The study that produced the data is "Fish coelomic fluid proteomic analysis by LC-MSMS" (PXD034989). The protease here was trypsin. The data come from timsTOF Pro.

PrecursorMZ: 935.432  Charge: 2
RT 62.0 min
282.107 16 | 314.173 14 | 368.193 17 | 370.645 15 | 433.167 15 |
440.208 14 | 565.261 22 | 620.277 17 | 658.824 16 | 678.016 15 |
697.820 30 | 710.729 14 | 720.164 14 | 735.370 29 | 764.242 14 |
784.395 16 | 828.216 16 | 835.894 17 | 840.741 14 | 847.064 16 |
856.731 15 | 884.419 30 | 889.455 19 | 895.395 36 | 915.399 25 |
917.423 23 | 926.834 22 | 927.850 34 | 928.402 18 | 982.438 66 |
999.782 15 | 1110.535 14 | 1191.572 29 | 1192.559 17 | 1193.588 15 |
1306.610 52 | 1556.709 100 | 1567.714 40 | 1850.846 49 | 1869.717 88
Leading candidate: AEIYSGGPISC[+57.0215]GIMATDK
Confidence: 90%
PTMs: carbamidomethylation on C11
Formula: C79H128N20O28S2
Share of listed intensity explained: 32%
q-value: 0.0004
Observed mass: 1868.849 Da
Order not shown by the fragments: A1-I3, Y4-S5, P8-I9, G12-I13, M14-K18
Annotation: 314.173 is b(3); 565.261 is y(5); 735.370 is y(7); 895.395 is y(8); 982.438 is y(9); 1192.559 is y(11); 1306.610 is y(13); 1556.709 is y(15)